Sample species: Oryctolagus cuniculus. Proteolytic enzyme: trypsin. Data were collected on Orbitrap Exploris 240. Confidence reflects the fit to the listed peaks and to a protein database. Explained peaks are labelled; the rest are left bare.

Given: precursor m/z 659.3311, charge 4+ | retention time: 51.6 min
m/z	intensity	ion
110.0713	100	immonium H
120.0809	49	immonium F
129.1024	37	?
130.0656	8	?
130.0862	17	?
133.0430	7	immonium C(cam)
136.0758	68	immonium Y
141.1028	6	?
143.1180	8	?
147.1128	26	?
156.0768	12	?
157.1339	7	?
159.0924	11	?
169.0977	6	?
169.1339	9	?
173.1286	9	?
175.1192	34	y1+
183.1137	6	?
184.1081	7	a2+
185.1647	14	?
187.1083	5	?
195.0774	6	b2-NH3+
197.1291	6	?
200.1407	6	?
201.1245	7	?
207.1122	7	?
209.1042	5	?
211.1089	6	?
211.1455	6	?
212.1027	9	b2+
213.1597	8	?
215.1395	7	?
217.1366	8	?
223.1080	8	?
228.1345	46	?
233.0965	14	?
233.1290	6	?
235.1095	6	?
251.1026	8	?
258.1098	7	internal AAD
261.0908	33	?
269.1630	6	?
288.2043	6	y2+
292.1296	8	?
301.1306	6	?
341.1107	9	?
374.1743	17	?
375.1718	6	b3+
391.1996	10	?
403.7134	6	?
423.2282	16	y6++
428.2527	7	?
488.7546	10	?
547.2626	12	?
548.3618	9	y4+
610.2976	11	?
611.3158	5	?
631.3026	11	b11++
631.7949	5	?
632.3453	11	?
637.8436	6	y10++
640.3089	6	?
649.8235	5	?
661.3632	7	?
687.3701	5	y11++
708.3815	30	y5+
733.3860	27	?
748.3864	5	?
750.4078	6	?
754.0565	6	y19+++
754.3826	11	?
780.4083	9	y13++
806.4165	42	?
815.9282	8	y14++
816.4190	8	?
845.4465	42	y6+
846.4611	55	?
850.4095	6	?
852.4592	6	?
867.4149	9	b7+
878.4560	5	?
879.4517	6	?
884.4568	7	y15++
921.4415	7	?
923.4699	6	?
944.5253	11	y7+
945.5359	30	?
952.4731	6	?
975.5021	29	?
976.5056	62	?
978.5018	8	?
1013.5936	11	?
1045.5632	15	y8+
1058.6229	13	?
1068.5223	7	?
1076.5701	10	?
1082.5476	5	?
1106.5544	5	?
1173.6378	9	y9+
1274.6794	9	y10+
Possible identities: {"NPYHNQIHAADVTQTVHC[Carbamidomethyl]FLLR": "almost certain, 99%"}
Modified residues: carbamidomethylation on C18; Chemical formula: C116H176N36O33S; Theoretical neutral mass: 2633.2921 Da; Protein's organism: Oryctolagus cuniculus